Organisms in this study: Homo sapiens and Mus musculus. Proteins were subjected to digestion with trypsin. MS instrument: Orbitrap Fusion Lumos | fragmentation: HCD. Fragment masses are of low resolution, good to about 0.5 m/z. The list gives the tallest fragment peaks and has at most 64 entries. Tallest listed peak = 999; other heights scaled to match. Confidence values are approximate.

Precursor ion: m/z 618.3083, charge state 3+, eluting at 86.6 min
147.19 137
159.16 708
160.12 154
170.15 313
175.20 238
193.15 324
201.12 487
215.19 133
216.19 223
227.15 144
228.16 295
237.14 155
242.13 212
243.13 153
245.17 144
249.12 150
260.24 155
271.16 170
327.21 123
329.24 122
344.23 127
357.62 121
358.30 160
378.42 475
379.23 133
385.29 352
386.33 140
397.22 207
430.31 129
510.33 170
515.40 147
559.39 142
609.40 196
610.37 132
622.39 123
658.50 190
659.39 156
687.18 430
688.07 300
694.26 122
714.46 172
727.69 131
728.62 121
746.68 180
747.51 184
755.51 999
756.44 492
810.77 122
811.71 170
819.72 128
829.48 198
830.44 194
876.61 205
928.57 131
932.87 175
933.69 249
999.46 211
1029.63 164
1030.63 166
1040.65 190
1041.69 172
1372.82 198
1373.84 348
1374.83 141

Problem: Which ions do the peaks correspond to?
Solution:
| m/z | ion |
|---|---|
| 147.19 | y1 +K |
| 430.31 | y4 +ALV |
| 559.39 | y5 +E |
| 658.50 | y6 +V |
| 755.51 | y7 +P |
| 378.42 | y7^2 |
| 1040.65 | y9 +GC[+125.0477] |
| 228.16 | b2 +VQ |
| 327.21 | b3 +V |
| 756.44 | y7 13C |

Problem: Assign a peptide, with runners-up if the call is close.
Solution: VQVQDNEGC[+125.0477]PVEALVK - 0.98

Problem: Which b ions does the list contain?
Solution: b2 and b3.